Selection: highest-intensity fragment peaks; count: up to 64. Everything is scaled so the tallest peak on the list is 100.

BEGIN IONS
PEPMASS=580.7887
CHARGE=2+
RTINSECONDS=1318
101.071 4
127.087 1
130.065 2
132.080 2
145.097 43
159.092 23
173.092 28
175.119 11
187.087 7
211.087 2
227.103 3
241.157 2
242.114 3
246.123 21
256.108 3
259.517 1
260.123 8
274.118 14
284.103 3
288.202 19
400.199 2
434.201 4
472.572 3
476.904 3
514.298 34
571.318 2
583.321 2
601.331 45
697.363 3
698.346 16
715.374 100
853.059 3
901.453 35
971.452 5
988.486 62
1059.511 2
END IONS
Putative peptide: TASWNSPELR, probability 0.99
Elemental formula: C50H77N15O17
Monoisotopic mass: 1159.5622 Da
Share of listed intensity explained: 92%
Backbone bonds with an ion: 7 of 9
Protein match: Uncharacterized protein (ACA1_253470, L8HAX9)
Species: Acanthamoeba castellanii
Residues whose order the peaks leave open: T1-A2, P7-E8
Interpreted peaks:
mz,ion
715.374,y6
988.486,y8
601.331,y5
145.097,a2
901.453,y7
514.298,y4
173.092,b2
159.092,W immonium
246.123,internal SW-CO
288.202,y2
698.346,y6-NH3
274.118,internal SW
175.119,y1
260.123,b3
971.452,y8-NH3
256.108,internal SW-H2O
227.103,internal PE
242.114,b3-H2O
697.363,y6-H2O
583.321,y5-H2O

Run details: This sample is of Acanthamoeba castellanii str. Neff origin. Sample conditions: strain: Neff; material: purified mature cyst walls. Digestion enzyme: trypsin.